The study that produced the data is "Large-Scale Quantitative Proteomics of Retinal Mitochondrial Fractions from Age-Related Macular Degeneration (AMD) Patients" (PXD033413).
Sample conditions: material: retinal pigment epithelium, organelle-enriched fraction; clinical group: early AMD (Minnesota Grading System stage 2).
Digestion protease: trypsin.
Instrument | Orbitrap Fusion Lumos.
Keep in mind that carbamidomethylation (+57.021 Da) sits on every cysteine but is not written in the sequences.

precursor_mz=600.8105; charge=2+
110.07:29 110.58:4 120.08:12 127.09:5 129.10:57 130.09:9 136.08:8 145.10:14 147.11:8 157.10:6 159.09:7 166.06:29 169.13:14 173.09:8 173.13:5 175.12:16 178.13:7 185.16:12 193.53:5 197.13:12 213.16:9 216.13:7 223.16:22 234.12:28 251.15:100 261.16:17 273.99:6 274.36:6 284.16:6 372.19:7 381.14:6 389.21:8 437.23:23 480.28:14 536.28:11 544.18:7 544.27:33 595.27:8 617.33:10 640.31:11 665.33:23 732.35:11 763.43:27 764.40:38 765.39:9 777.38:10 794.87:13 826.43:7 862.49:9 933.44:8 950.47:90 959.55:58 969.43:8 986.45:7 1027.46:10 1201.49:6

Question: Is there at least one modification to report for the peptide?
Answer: No.

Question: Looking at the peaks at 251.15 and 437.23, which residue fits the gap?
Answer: The interval measures 186.08 and matches tryptophan (W), residue mass 186.08.

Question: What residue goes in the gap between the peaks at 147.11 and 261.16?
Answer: The residue matching the gap of 114.05 is asparagine (N), residue mass 114.04.

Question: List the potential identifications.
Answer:
- LHWVEFQNK, 99%

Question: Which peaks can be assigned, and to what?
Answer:
147.11,y1 +K
261.16,y2 +N
389.21,y3 +Q
536.28,y4 +F
764.40,y6 +VE
950.47,y7 +W
544.27,y8^2 +H
251.15,b2 +LH
437.23,b3 +W
665.33,b5 +VE
129.10,y1-H2O
130.09,y1-NH3
372.19,y3-NH3
933.44,y7-NH3
223.16,a2
110.07,Imm-H
120.08,Imm-F
159.09,Imm-W

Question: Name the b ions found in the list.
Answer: b2, b3 and b5.